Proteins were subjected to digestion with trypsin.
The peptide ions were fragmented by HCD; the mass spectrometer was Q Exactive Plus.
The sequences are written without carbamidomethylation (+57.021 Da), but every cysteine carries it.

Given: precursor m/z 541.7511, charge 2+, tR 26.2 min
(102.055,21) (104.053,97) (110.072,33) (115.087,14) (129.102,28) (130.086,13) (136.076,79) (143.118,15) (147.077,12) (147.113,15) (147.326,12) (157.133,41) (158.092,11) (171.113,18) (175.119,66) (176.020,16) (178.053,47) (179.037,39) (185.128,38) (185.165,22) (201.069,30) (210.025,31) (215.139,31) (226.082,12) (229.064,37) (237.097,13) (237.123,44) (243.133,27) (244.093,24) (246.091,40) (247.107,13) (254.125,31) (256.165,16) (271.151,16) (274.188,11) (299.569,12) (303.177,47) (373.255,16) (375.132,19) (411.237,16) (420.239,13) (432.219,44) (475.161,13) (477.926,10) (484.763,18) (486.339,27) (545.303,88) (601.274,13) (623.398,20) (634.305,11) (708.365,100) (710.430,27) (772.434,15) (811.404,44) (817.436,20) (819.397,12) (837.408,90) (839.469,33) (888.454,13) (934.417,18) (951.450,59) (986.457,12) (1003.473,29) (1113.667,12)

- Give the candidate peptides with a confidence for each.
  MNEYIEQR
Probability: 0.99

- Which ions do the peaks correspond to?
  708.365 y5; 104.053 immonium M; 837.408 y6; 545.303 y4; 136.076 immonium Y; 175.119 y1; 951.450 y7; 303.177 y2; 432.219 y3; 246.091 b2; 229.064 b2-NH3; 215.139 internal IE-CO; 243.133 internal IE; 244.093 internal NE; 102.055 immonium E; 375.132 b3; 934.417 y7-NH3; 819.397 y6-H2O; 226.082 internal NE-H2O; 158.092 y1-NH3

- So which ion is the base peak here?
  The signal at m/z 708.365 corresponds to y5, namely the last 5 residues (YIEQR), charge 1+.